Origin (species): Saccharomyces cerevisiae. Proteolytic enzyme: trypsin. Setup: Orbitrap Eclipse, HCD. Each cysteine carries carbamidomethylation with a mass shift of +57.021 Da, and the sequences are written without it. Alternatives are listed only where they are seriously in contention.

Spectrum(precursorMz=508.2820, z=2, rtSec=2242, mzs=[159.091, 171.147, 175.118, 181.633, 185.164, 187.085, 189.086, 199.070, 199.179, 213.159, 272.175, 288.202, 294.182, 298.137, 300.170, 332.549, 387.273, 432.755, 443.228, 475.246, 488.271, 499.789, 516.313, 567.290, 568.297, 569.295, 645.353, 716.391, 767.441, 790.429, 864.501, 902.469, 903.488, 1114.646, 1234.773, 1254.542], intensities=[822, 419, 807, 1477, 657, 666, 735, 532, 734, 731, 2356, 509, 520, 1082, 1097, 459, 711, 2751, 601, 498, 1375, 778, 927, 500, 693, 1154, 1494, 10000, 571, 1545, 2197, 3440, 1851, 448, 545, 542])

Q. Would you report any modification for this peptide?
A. Nope.

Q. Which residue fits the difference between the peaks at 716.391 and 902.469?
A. The residue mass of tryptophan (W) is 186.079, which matches the gap of 186.078.

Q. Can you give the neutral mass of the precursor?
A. 1014.549 Da, from (m/z − 1.00728) × 2.

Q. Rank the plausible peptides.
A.
1. IWAEEVIR (near certain)

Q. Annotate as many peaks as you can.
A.
716.39 y6
902.47 y7
272.18 a2
645.35 y5
300.17 b2
516.31 y4
159.09 imm(W)
175.12 y1
213.16 int. VI
387.27 y3
185.16 int. VI-CO
443.23 y7-NH3++
288.20 y2